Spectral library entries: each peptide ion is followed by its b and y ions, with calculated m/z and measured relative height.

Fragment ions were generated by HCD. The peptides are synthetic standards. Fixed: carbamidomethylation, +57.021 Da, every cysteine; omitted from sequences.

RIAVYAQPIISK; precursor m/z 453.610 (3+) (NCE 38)
147.113 15 y1
234.145 49 y2
270.192 3 b2
279.186 9 y5^2+
341.230 26 b3
347.229 41 y3
440.298 100 b4
460.313 10 y4
557.366 49 y5
603.361 94 b5
674.398 32 b6
756.461 2 y7
802.457 6 b7

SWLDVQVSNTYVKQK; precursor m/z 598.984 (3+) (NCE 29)
147.113 7 y1
274.119 100 b2
275.171 8 y2
387.203 4 b3
403.266 16 y3
484.264 4 y8^2+
502.230 4 b4
502.335 6 y4
533.798 5 y9^2+
597.828 18 y10^2+
601.298 3 b5
647.362 22 y11^2+
665.398 6 y5
704.875 41 y12^2+
729.357 1 b6
761.417 93 y13^2+
766.446 6 y6
854.457 2 y14^2+
880.489 7 y7
967.521 29 y8
1066.589 16 y9
1194.648 4 y10

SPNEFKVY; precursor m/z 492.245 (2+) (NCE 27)
182.081 59 y1
185.092 27 b2
281.150 17 y2
299.135 7 b3
352.174 3 b6^2+
400.203 6 y6^2+
401.708 10 b7^2+
409.245 13 y3
428.178 18 b4
448.729 100 y7^2+
556.313 23 y4
575.246 17 b5
685.356 18 y5
703.341 21 b6
799.398 48 y6
802.409 34 b7
896.451 4 y7

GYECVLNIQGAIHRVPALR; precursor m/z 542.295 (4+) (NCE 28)
175.119 4 y1
221.092 23 b2
350.135 5 b3
363.893 1 y10^3+
406.579 2 y11^3+
424.764 6 y7^2+
444.274 5 y12^3+
456.293 3 y4
481.306 5 y8^2+
482.288 3 y13^3+
510.165 4 b4
516.825 6 y9^2+
519.983 11 y14^3+
545.336 94 y10^2+
553.006 7 y15^3+
606.349 13 y16^3+
609.234 7 b5
609.365 100 y11^2+
649.363 7 y17^3+
665.907 35 y12^2+
722.318 4 b6
722.928 60 y13^2+
779.470 50 y14^2+
829.005 15 y15^2+
836.361 8 b7